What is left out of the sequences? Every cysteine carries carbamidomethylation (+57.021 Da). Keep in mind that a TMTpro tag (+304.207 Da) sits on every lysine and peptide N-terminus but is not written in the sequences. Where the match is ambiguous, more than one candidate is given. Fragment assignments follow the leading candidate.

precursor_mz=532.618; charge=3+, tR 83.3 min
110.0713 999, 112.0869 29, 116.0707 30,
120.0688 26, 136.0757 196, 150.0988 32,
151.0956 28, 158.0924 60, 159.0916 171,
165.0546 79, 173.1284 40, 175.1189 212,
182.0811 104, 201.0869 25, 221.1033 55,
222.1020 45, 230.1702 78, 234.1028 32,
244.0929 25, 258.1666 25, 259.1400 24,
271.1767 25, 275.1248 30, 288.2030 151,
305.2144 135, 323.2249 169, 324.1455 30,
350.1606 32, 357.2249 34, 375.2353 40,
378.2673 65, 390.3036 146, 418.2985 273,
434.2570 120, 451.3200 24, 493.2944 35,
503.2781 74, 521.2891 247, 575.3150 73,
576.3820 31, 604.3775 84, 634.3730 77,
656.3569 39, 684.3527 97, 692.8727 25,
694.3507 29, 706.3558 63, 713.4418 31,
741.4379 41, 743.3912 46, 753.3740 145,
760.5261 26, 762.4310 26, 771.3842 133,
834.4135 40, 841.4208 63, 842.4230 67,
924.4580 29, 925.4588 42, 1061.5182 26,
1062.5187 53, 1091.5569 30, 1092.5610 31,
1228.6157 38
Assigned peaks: 175.12 (y1) | 375.24 (y3) | 575.32 (y5) | 706.36 (y6) | 834.41 (y7) | 434.26 (b1) | 521.29 (b2) | 634.37 (b3) | 762.43 (b4) | 1092.56 (b7) | 158.09 (y1-NH3) | 259.14 (y2-NH3) | 357.22 (y3-H2O) | 503.28 (b2-H2O) | 493.29 (a2) | 112.09 (imm(R-NH3)) | 305.21 (intact tag)
Proposed sequence: ESLQQMAEVTR [99%]
Mods: only the fixed ones | Explained intensity: 25% | Backbone bonds with an ion: 9 of 10 | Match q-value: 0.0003 | Protein: Glucosidase 2 subunit beta (PRKCSH, P14314) | Residues: 125-135 | Species: Homo sapiens | Residues whose order the peaks leave open: V9-T10

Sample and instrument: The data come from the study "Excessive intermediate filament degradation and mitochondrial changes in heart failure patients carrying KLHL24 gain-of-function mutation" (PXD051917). Biological source: Homo sapiens. Protein cleavage by trypsin. Spectra were recorded on Orbitrap Exploris 480 using HCD fragmentation.